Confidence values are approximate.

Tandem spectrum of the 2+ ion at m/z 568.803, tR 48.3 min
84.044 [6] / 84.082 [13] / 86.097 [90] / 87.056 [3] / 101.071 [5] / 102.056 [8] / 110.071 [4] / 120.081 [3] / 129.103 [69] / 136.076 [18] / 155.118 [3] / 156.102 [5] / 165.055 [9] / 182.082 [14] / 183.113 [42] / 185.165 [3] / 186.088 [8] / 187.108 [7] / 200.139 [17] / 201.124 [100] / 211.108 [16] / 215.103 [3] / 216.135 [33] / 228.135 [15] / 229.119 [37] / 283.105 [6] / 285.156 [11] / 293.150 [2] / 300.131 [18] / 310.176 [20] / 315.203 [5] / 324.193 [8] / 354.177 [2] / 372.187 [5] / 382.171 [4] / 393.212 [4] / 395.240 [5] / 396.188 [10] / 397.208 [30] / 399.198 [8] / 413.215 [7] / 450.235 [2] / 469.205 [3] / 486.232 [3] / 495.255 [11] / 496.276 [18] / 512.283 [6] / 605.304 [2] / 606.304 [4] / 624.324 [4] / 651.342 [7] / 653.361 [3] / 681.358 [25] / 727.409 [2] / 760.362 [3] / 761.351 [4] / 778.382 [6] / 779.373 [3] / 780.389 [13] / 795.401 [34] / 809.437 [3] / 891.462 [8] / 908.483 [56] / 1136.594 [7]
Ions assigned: 182.082 -> y1 +Y; 310.176 -> y2 +K; 397.208 -> y3 +S; 496.276 -> y4 +V; 681.358 -> y6 +GQ; 795.401 -> y7 +N; 908.483 -> y8 +L; 229.119 -> b2 +EV; 293.150 -> y2-NH3; 891.462 -> y8-NH3; 211.108 -> b2-H2O; 324.193 -> b3-H2O; 495.255 -> b5-H2O; 102.056 -> a1; 201.124 -> a2; 1136.594 -> parent; 186.088 -> int. GQ; 187.108 -> int. VS; 200.139 -> int. LN-CO; 216.135 -> int. SK; 228.135 -> int. LN; 285.156 -> int. LNG; 300.131 -> int. NGQ; 315.203 -> int. VSK; 372.187 -> int. GQVS; 399.198 -> int. NGQV; 413.215 -> int. LNGQ; 84.044 -> imm E-H2O; 84.082 -> imm K-NH3; 86.097 -> imm L/I; 87.056 -> imm N; 101.071 -> imm Q; 136.076 -> imm Y
Candidate peptides:
1) EVLNGQVSKY: very strong, 99%
Mods: none | Chemical formula: C50H81N13O17 | Calculated mass: 1135.5873 Da | Intensity explained: 74% | From protein: Dynein axonemal heavy chain 6 (DNAH6, Q9C0G6) | Position in protein: 917-926 | Organism: Homo sapiens | Residues whose order the peaks leave open: E1-V2, G5-Q6

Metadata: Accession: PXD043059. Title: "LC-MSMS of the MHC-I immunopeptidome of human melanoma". The sample is from Homo sapiens. Digestion enzyme: none used. Measurements were performed with orbitrap as the instrument.